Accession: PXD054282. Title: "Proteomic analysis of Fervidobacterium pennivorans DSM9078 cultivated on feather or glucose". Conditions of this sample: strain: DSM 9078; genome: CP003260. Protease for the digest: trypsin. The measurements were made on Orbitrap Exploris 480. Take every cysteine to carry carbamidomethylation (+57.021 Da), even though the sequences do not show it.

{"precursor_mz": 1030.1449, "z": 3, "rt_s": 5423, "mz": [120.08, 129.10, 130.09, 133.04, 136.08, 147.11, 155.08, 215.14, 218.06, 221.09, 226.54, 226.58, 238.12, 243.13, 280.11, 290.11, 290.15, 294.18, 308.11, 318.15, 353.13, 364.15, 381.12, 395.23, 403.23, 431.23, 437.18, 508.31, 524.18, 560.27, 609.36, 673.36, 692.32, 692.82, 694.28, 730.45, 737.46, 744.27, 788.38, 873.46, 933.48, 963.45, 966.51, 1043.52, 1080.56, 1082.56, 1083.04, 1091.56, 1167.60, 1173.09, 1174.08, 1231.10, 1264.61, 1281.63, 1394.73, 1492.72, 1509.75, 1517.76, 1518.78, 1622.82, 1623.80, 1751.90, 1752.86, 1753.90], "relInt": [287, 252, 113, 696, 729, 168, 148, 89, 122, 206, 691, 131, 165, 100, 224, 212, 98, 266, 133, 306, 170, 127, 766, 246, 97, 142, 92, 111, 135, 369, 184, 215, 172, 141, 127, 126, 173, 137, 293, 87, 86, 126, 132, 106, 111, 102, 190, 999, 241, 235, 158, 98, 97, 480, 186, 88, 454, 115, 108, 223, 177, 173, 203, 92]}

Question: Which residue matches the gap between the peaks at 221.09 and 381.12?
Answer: The match is cysteine (C) with carbamidomethylation: gap 160.03, residue mass 160.03.

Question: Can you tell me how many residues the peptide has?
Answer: 26 residues.

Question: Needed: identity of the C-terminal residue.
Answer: Lysine, K.

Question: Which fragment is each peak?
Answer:
mz,ion
147.11,y1 +K
294.18,y2 +F
395.23,y3 +T
508.31,y4 +L
609.36,y5 +T
737.46,y6 +K
1080.56,y9 +NND
1167.60,y10 +S
1281.63,y11 +N
1394.73,y12 +L
1509.75,y13 +D
1622.82,y14 +I
1751.90,y15 +E
1091.56,y19^2+
1173.09,y20^2+ +Y
221.09,b2 +YG
381.12,b3 +C
744.27,b6 +FTD
129.10,y1-18
130.09,y1-17
1264.61,y11-17
1492.72,y13-17
1082.56,y19-18^2+
1083.04,y19-17^2+
353.13,a3
155.08,internal PG
215.14,internal TL
218.06,internal GC
243.13,internal LE
280.11,internal CF-28
308.11,internal CF
318.15,internal YPG
364.15,internal FTD
431.23,internal PGYL
524.18,internal CFTD
560.27,internal PGYLE
120.08,imm(F)
133.04,imm(C(cam))
136.08,imm(Y)

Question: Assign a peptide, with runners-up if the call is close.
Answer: YGCFTDYPGYLEIDLNSNNDKTLTFK (confidence 0.99)

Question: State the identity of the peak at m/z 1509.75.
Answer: The peak at m/z 1509.75 is y13: the last 13 residues (DLNSNNDKTLTFK), charge 1+.

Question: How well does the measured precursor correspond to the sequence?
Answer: The calculated value is m/z 1030.1463, and the resulting error is -1.4 ppm.

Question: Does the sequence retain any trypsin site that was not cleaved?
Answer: 1; cleavage was missed after K21.

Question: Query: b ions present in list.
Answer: b2, b3 and b6.